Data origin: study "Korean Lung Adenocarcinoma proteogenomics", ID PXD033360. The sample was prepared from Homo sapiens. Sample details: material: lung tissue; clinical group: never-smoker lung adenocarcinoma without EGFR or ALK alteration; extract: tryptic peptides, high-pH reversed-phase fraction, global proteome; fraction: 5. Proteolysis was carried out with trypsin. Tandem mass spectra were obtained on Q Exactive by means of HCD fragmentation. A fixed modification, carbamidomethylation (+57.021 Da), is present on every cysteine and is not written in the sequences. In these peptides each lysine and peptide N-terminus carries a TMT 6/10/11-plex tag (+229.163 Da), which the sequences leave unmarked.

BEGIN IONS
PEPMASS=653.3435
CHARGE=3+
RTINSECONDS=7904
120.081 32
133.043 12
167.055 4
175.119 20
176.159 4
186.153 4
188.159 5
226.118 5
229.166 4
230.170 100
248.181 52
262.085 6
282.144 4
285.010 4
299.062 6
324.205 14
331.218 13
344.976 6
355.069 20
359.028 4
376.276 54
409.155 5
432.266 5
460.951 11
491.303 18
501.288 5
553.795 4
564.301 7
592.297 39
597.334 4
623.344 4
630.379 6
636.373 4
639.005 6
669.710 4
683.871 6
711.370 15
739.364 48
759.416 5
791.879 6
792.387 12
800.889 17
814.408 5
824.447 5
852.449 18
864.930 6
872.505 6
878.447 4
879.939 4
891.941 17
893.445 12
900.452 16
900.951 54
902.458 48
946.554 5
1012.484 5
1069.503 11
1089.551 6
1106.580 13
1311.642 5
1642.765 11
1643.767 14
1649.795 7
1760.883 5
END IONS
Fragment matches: y1 = 376.276, y2 = 491.303, y3++ = 324.205, y6 = 946.554, y7 = 1106.580, y7++ = 553.795, y9++ = 683.871, y11++ = 814.408, b1 = 331.218, b2 = 432.266, b3 = 592.297, b4 = 739.364, b5 = 852.449, b6 = 1012.484, b7 = 1069.503, b11++ = 791.879, y3-NH3 = 630.379, y4-NH3 = 759.416, y5-NH3 = 872.505, y7-NH3 = 1089.551, a3 = 564.301, a4 = 711.370, int(TCF) = 409.155, immonium F = 120.081, immonium C(cam) = 133.043, intact tag = 230.170
Proposed sequence: TTCFICGLERDK
ID confidence: almost certain, 99%
PTMs: only the fixed ones; Monoisotopic mass: 1957.0167 Da; Precursor error: -4.1 ppm; Share of listed intensity explained: 52%; Measured neutral mass: 1957.009 Da